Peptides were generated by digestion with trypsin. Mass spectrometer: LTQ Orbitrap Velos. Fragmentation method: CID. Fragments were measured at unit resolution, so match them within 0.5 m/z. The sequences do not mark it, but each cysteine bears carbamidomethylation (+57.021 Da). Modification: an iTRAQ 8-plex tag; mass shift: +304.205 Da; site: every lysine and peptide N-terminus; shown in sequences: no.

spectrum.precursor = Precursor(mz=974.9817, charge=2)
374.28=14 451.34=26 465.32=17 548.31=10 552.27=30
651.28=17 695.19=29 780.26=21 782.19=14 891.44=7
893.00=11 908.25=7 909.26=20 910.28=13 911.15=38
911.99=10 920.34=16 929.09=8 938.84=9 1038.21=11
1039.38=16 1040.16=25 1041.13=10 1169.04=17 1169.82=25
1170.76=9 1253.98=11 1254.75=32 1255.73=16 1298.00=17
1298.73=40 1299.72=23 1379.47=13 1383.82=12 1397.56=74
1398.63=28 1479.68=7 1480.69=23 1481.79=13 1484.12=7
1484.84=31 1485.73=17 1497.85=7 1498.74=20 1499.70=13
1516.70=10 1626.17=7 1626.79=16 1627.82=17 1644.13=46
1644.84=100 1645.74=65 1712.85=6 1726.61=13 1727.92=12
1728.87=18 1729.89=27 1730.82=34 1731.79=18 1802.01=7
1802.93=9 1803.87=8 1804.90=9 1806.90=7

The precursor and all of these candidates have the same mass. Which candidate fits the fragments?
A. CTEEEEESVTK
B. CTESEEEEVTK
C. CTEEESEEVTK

Choice B, CTESEEEEVTK. b and y ion matches: 11 for A, 18 for B and 15 for C.

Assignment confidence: 99%
Annotation: y1 451.34, y2 552.27, y3 651.28, y4 780.26, y5 909.26, y8 1254.75, y9 1383.82, y10 1484.84, b1 465.32, b3 695.19, b4 782.19, b5 911.15, b8 1298.73, b9 1397.56, b10 1498.74, y5-H2O 891.44, b2-H2O 548.31, b9-H2O 1379.47, b10-H2O 1480.69, y5 isotope 910.28, b5 isotope 911.99, y8 isotope 1255.73, b8 isotope 1299.72, b9 isotope 1398.63, b10-H2O isotope 1481.79, y10 isotope 1485.73, b10 isotope 1499.70